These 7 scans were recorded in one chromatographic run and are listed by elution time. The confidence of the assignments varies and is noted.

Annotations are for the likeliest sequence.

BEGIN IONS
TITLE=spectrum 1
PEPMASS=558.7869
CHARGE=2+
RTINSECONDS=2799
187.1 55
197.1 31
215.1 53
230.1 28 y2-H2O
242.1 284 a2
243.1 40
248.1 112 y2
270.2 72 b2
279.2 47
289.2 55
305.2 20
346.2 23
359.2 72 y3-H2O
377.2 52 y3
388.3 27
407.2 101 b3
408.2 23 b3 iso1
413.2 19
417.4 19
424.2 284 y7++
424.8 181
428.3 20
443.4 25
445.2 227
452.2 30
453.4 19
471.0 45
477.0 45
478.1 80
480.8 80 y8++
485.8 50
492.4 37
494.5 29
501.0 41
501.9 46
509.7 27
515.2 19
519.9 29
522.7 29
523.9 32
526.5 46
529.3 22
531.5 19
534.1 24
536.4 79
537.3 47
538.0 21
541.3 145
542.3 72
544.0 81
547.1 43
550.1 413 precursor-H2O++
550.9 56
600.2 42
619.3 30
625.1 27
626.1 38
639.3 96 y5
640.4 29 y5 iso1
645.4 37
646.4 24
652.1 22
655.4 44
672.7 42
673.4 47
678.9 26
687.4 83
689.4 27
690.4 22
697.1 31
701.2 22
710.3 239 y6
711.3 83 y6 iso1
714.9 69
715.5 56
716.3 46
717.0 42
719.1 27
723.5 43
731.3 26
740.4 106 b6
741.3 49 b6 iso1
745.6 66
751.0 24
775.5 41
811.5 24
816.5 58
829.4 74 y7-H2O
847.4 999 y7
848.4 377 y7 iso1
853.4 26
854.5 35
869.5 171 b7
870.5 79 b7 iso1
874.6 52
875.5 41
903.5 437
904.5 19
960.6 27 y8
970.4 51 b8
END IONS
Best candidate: [Carbamidomethyl]-VIHAFDETK (confidence 80%)

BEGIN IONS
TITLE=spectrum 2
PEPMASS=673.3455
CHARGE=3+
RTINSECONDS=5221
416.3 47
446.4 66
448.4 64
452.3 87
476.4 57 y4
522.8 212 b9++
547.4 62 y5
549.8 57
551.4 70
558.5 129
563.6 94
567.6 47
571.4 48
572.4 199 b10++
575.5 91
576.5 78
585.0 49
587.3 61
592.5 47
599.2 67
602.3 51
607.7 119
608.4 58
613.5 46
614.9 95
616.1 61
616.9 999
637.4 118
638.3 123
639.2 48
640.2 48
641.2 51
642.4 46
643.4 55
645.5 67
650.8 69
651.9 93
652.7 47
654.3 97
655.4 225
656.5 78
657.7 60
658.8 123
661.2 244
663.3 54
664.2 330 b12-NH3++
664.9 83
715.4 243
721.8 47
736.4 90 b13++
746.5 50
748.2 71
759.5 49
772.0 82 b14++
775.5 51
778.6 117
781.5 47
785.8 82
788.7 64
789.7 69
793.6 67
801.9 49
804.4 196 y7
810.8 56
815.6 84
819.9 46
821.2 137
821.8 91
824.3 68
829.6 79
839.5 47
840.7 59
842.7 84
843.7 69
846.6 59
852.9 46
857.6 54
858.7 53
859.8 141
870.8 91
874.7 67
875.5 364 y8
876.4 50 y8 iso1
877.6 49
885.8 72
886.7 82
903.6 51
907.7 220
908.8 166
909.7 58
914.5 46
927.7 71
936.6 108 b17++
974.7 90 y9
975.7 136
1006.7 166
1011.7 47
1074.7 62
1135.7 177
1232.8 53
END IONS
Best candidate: [Carbamidomethyl]-MNKTDLVNAVAEQADLTK (confidence 50%); else MNK[Carbamidomethyl]TDLVNAVAEQADLTK (confidence 15%)
These differ only in where the modification sits.

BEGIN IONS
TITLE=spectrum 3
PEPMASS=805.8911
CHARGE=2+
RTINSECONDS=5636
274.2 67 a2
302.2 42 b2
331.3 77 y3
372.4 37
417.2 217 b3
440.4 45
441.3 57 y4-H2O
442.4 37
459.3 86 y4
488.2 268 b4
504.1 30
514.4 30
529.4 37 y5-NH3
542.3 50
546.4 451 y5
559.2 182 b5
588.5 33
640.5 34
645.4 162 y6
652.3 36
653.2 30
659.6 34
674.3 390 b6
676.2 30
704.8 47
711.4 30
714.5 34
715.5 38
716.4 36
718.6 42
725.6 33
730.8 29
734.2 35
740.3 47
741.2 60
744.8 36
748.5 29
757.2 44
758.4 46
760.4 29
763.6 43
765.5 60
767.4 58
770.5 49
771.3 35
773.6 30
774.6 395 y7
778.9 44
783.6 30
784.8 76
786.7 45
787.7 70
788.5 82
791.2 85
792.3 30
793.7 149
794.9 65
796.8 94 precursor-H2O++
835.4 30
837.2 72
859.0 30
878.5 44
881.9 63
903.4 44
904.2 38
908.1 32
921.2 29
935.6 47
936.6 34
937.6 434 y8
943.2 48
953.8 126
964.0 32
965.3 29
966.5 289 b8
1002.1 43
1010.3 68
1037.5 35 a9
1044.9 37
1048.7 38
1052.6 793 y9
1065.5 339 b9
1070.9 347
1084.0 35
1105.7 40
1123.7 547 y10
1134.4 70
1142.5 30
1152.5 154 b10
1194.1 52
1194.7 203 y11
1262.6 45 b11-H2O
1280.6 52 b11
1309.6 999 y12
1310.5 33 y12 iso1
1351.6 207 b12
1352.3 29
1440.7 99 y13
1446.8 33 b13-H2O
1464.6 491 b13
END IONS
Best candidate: [Carbamidomethyl]-IMDAADYEVSQAIK (confidence 90%)
Mods: carbamidomethylation on the N-terminus; Precursor mass error: +1.2 ppm; Taxon: Staphylococcus aureus

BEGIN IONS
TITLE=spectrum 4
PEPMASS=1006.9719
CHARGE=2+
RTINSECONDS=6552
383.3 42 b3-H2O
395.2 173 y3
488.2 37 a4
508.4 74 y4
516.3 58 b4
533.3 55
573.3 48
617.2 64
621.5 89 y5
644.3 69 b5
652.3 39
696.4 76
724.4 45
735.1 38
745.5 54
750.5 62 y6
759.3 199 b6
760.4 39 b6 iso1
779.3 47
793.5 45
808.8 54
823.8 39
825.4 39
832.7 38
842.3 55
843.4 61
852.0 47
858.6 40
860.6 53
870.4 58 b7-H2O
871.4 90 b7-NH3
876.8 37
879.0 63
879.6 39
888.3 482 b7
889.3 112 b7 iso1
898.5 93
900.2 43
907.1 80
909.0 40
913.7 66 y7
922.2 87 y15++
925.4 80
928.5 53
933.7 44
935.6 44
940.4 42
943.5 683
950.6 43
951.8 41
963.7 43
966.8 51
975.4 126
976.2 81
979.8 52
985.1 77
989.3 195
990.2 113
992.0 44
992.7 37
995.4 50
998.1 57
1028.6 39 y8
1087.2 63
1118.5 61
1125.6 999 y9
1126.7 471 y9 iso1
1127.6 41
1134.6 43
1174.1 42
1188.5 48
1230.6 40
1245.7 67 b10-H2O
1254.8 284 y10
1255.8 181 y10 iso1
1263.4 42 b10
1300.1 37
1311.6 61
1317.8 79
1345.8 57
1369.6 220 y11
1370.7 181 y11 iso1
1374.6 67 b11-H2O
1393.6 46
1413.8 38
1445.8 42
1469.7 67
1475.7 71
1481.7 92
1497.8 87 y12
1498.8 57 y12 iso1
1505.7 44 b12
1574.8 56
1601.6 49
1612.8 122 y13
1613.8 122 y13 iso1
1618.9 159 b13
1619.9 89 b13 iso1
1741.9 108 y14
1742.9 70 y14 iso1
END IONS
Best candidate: [Carbamidomethyl]-LTEDQDEPDYELITFK (confidence 60%); else LTE[Carbamidomethyl]DQDEPDYELITFK (confidence 5%)
These differ only in where the modification sits.

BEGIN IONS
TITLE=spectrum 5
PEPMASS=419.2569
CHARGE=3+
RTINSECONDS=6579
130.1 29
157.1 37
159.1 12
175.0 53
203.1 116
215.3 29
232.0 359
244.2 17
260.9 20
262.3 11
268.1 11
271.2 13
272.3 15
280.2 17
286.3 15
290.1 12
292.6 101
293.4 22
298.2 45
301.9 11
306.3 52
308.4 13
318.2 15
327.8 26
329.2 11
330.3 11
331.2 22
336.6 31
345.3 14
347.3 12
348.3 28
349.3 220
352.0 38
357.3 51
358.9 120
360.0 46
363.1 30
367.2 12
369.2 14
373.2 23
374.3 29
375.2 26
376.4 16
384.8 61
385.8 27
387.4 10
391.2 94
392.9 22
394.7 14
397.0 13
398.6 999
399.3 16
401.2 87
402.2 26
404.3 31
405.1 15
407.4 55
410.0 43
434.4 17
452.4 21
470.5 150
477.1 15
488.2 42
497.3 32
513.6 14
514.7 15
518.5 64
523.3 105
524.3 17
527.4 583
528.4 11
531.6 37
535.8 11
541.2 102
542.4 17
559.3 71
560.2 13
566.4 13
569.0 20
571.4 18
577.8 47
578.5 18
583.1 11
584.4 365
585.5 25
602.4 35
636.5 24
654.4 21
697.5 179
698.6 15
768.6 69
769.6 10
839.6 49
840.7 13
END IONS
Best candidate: unidentified

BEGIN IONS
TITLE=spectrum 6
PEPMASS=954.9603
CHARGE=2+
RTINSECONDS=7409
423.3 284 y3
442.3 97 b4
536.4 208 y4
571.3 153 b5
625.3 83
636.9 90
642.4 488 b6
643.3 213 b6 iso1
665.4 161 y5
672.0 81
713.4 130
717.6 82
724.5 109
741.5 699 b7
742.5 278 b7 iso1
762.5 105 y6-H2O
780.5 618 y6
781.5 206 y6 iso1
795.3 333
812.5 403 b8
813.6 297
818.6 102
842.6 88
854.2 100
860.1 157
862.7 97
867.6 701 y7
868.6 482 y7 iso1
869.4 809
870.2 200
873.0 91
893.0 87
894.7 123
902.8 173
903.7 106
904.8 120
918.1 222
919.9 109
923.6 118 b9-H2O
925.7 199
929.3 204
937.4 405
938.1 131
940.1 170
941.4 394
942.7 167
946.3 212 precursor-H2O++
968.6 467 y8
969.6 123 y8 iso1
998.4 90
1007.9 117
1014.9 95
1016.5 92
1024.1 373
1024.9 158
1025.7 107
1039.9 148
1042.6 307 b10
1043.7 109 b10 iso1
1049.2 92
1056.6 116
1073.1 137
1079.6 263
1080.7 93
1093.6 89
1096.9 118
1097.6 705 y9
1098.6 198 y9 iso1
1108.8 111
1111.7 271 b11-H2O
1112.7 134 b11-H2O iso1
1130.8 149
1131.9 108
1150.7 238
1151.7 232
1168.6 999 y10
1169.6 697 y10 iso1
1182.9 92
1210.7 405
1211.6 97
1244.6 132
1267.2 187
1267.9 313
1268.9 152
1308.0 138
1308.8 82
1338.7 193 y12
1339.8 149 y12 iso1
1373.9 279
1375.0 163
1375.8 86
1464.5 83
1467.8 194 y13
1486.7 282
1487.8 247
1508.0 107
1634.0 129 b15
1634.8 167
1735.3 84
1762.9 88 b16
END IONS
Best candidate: [Carbamidomethyl]-ASLIEAVAETSDELM[Oxidation]EK (confidence 70%)

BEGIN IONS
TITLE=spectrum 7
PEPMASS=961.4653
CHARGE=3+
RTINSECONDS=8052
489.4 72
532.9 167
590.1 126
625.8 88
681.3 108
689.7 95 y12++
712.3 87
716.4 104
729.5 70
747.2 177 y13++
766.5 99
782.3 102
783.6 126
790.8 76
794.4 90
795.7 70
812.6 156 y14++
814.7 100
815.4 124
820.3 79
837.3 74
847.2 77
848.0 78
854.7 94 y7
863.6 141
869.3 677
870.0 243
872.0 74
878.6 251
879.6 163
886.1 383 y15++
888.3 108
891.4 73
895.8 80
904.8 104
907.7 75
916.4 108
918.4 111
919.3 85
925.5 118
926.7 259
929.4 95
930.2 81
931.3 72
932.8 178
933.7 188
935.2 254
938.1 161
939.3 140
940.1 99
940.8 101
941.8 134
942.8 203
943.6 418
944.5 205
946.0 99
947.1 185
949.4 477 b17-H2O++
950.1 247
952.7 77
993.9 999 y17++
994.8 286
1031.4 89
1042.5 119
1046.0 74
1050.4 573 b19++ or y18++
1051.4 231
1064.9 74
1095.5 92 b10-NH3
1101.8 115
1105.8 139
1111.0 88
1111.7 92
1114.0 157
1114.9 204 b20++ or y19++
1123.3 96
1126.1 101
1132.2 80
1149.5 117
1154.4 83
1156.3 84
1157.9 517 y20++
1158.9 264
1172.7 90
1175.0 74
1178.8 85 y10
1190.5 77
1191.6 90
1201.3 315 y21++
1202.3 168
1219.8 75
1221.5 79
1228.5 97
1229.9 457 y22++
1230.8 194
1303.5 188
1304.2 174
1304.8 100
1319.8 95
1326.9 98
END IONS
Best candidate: EFFGSSQLSQ[Deamidated]FMDQANPLAELTHKR (confidence 40%); else EFFGSSQLSQFMDQAN[Deamidated]PLAELTHKR (confidence 30%); else EFFGSSQLSQFMDQ[Deamidated]ANPLAELTHKR (confidence 10%); else EFFGSSQ[Deamidated]LSQFMDQANPLAELTHKR (confidence 5%)
These differ only in where the modification sits.
Taxon: Staphylococcus aureus

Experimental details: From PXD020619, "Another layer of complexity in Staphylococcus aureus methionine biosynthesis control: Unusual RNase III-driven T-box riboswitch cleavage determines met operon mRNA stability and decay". The biological material was derived from Staphylococcus aureus subsp. aureus str. Newman. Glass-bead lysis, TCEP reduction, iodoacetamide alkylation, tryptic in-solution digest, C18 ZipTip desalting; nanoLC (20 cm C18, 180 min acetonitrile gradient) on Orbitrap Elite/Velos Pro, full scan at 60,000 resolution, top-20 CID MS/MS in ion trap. Experimental condition: strain: Newman; material: cells; medium: chemically defined medium without methionine; treatment: methionine addition after methionine deprivation; dose: 10 mM methionine; time: 60 min after methionine addition; method: Orbitrap Elite, label-free. Enzyme: trypsin. Fragmentation | CID. Expect fragment mass errors of up to 0.5 m/z.